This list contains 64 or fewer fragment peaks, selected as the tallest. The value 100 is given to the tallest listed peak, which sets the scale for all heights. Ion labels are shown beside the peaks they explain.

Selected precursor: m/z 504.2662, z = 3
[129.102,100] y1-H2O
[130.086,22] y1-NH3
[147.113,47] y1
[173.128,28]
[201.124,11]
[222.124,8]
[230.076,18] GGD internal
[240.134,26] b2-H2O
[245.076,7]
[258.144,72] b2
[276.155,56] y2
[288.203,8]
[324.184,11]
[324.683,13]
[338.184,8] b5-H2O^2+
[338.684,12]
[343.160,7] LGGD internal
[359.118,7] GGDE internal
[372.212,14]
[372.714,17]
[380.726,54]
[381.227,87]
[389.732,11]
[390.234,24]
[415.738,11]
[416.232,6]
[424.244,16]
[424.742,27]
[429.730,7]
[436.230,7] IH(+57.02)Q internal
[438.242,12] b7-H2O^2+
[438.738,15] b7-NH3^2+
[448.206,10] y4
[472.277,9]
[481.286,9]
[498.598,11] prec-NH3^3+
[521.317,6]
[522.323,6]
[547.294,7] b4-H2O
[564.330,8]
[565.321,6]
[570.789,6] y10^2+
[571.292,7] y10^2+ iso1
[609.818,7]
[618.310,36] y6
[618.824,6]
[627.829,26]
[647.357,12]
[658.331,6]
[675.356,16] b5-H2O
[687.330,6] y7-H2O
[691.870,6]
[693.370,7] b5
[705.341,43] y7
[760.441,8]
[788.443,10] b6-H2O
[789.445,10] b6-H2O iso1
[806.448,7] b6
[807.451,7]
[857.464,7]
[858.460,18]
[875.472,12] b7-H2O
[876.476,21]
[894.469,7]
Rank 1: EKIH(+57.02)QISLGGDEK
Assignment confidence: medium

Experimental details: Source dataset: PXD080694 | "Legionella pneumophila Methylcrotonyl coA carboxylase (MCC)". Species listed for the study: Legionella pneumophila subsp. pneumophila and Legionella pneumophila subsp. pneumophila str. Philadelphia 1. Endogenous methylcrotonyl-CoA carboxylase from Legionella pneumophila was purified by affinity chromatography and resolved by SDS-PAGE. Excised gel bands were analysed by mass spectrometry to confirm the protein components identified in the cryo-EM structure. Experimental condition: strain: Philadelphia 1 (ATCC 33152); extract: StrepXT affinity purification, SDS-PAGE gel band. Proteolysis: trypsin. Instrument | Orbitrap Exploris 240.